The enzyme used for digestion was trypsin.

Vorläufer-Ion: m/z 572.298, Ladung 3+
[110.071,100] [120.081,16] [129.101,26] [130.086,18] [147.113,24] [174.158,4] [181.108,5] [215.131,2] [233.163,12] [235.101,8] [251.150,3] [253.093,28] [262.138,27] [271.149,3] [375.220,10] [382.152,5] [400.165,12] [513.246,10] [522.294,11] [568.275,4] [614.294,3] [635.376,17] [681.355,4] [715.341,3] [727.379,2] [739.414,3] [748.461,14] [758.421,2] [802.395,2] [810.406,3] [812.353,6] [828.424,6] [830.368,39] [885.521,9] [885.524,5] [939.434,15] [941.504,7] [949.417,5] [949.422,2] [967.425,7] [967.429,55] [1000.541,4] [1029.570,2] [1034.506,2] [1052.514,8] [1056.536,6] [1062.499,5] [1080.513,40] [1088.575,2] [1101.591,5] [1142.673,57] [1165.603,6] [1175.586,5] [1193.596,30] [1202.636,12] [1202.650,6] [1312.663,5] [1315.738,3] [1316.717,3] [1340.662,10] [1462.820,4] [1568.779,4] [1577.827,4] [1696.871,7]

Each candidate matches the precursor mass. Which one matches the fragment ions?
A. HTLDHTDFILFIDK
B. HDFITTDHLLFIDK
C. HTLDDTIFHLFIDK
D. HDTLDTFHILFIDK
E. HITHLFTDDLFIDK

Answer: B
Match counts for b and y ions: 13 for A, 24 for B, 11 for C, 17 for D and 12 for E.

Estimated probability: 0.99
What each peak is:
110.071 → imm(H)
120.081 → imm(F)
129.101 → y(1)-H2O
130.086 → y(1)-NH3
147.113 → y(1)
251.150 → int HL
253.093 → b(2)
262.138 → y(2)
375.220 → y(3)
382.152 → b(3)-H2O
400.165 → b(3)
513.246 → b(4)
522.294 → y(4)
614.294 → b(5)
635.376 → y(5)
715.341 → b(6)
727.379 → b(12)²⁺
748.461 → y(6)
812.353 → b(7)-H2O
830.368 → b(7)
885.521 → y(7)
939.434 → a(8)
949.417 → b(8)-H2O
967.429 → b(8)
1000.541 → y(8)
1052.514 → a(9)
1062.499 → b(9)-H2O
1080.513 → b(9)
1101.591 → y(9)
1165.603 → a(10)
1175.586 → b(10)-H2O
1193.596 → b(10)
1202.636 → y(10)
1312.663 → a(11)
1315.738 → y(11)
1340.662 → b(11)
1568.779 → b(13)
1577.827 → y(13)